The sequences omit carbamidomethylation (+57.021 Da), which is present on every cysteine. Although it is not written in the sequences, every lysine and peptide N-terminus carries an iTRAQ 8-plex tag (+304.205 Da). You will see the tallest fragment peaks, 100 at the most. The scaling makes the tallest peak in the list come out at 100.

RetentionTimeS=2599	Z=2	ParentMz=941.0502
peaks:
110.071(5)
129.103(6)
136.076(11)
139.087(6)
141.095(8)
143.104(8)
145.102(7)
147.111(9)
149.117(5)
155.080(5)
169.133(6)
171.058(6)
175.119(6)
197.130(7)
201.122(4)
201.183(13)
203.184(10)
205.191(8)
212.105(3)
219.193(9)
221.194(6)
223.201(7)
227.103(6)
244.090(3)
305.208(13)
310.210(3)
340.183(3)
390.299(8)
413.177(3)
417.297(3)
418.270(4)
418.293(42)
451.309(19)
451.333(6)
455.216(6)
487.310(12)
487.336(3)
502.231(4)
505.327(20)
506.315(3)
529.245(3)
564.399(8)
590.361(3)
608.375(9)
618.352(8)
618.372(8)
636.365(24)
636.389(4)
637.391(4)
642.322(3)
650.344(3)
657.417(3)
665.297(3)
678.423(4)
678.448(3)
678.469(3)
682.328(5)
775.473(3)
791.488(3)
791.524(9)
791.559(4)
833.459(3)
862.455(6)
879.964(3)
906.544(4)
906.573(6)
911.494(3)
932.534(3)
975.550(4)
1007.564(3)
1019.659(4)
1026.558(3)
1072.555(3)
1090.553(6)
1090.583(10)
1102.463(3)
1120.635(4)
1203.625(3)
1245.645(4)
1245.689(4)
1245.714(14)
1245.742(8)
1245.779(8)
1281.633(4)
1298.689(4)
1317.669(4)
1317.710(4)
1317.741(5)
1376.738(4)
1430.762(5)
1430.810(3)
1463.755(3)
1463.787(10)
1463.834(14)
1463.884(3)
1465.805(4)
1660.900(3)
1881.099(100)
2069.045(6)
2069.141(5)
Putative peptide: ISMPEIDLNLK (confident)
Modifications: only the fixed ones | Chemical formula: C70[13C]14H145N19[15N]2O24S | Bonds covered: 9 of 10 | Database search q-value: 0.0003 | Protein: AHNAK nucleoprotein (AHNAK, A0ABI8ARF9) | Location: 3203-3213
Marked peaks: y2 = 564.399; y3 = 678.448; y4 = 791.524; y5 = 906.544; y6 = 1019.659; y8 = 1245.742; y10 = 1463.787; b1 = 418.293; b2 = 505.327; b3 = 636.365; b5 = 862.455; b6 = 975.550; b7 = 1090.583; b9 = 1317.710; b10 = 1430.810; b2-H2O = 487.310; b3-H2O = 618.352; b7-H2O = 1072.555; a1 = 390.299; a3 = 608.375; parent-NH3 2+ = 932.534; parent = 1881.099; internal PEI = 340.183

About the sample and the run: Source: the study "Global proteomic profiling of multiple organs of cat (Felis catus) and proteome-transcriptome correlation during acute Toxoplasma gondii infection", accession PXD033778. The sample under study is from Felis catus. Sample details: time: 7 days post-infection. Digestion: trypsin. What were the spectra measured on? TripleTOF 5600.